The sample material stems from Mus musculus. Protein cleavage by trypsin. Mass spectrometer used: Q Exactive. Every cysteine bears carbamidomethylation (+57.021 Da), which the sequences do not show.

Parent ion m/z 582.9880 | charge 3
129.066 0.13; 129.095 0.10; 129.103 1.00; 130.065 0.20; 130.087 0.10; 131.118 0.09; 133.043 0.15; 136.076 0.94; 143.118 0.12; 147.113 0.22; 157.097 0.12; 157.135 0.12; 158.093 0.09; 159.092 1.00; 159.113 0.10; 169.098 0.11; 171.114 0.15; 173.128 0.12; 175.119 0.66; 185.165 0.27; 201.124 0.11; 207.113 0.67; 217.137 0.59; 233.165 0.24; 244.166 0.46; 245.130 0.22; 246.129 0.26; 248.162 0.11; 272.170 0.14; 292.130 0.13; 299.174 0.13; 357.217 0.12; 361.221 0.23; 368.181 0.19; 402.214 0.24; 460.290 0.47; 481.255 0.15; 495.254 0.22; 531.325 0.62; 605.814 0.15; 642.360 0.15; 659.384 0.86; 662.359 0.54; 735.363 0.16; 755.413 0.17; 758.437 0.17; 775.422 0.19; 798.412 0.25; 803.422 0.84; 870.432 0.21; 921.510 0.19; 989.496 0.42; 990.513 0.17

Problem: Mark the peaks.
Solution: 175.119 [y1] | 361.221 [y3] | 460.290 [y4] | 531.325 [y5] | 659.384 [y6] | 803.422 [b7] | 402.214 [b7(2+)] | 989.496 [b8] | 495.254 [b8(2+)] | 158.093 [y1-NH3] | 642.360 [y6-NH3] | 157.097 [a2] | 775.422 [a7] | 299.174 [int(VQA)] | 357.217 [int(AVVS)] | 159.092 [imm W]

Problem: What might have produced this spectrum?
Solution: (ac)-AAHRPVEWVQAVVSR
ID confidence: 99%
Runners-up: n/a

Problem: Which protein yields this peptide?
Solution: Neurofibromin (Nf1, Q04690), residues 2 to 16.